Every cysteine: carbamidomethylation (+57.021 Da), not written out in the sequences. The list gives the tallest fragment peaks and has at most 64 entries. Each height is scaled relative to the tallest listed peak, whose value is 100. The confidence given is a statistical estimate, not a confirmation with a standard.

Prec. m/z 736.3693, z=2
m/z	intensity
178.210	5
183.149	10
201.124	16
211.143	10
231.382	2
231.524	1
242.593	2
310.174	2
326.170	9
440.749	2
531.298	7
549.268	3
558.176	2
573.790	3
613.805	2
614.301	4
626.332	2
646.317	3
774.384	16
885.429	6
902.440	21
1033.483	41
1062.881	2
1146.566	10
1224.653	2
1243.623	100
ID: DLPLMQQDNNRK
Certainty: 99%
Next best: -
Modified residues: none | Calculated mass: 1470.7249 Da | Share of listed intensity explained: 87% | Bonds covered: 6 of 11 | Protein match: Guanine nucleotide exchange factor MSS4 homolog (LOC113494096, A0A7E5VIG2) | Protein positions: 51-62 | Taxon: Trichoplusia ni | Neutral mass: 1470.724 Da
Ions assigned: {"y4": 531.298, "y6": 774.384, "y7": 902.440, "y8": 1033.483, "y9": 1146.566, "y9^2": 573.790, "y10": 1243.623, "b3": 326.170, "y10-NH3^2": 613.805, "a2": 201.124, "int(LP-CO)": 183.149, "int(LP)": 211.143}

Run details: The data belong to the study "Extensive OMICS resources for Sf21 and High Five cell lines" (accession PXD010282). Species in the dataset: Spodoptera frugiperda and Trichoplusia ni. The sample: strain: High Five; material: cells; extract: tryptic peptides, high pH reversed-phase prefractionated; method: MaxQuant Andromeda peak list, HCD FTMS. The peptides result from digestion with trypsin. Fragment peaks have been charge-reduced to 1+ wherever their charge could be determined.